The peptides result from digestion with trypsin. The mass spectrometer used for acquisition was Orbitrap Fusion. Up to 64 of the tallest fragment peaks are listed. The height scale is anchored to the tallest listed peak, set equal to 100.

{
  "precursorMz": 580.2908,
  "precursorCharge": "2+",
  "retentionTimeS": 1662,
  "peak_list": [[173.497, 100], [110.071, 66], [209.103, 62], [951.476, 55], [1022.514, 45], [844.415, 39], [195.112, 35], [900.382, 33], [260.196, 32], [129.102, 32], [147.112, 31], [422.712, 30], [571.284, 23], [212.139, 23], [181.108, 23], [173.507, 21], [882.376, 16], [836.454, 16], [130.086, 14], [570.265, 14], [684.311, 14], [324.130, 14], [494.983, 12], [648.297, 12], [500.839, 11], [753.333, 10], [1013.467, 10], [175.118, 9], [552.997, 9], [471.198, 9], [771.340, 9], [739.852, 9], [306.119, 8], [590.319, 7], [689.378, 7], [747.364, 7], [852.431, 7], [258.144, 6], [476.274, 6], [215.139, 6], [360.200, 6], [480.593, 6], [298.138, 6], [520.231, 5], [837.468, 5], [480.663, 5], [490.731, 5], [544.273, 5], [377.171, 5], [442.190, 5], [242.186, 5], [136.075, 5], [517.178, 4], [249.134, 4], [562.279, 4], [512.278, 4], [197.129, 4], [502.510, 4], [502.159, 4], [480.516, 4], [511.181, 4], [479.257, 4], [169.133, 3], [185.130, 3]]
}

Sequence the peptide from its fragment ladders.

Converting the precursor at m/z 580.2908 (2+) to neutral mass gives 1158.567 Da.

From a start of water plus a proton (19.018), the y ions read from the C-terminal end:
y1 147.112: +128.094 = K
y2 260.196: +113.084 = L/I
y4 476.274: +216.078 = maybe D + T, or E + S; order not shown
y5 590.319: +114.045 = N
y6 689.378: +99.059 = V
y7 836.454: +147.076 = F
y8 951.476: +115.022 = D
y9 1022.514: +71.038 = A
Delta mass, final y ion to intact peptide (MH+): 137.06 = H

b ladder, read from the N-terminal end, beginning with a proton (1.007):
b2 209.103: +208.096 = maybe A + H; order not shown
b3 324.130: +115.027 = D
b4 471.198: +147.068 = F
b5 570.265: +99.067 = V
b6 684.311: +114.046 = N
b7 771.340: +87.029 = S
b8 900.382: +129.042 = E
b9 1013.467: +113.085 = L/I
Mass difference, last b ion to MH+ minus H2O: 128.10 = K

The peptide HADFVNSELK is the match, with a theoretical mass of 1158.567 Da. The ladders do not distinguish L from I.

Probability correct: 0.99
Interpreted peaks:
147.112 → y1 +K
260.196 → y2 +L
476.274 → y4 +SE
590.319 → y5 +N
689.378 → y6 +V
836.454 → y7 +F
951.476 → y8 +D
1022.514 → y9 +A
209.103 → b2 +HA
324.130 → b3 +D
471.198 → b4 +F
570.265 → b5 +V
684.311 → b6 +N
771.340 → b7 +S
900.382 → b8 +E
1013.467 → b9 +L
129.102 → y1-H2O
130.086 → y1-NH3
242.186 → y2-H2O
306.119 → b3-H2O
753.333 → b7-H2O
377.171 → b7-H2O++
882.376 → b8-H2O
181.108 → a2
571.284 → parent-H2O++
110.071 → immonium H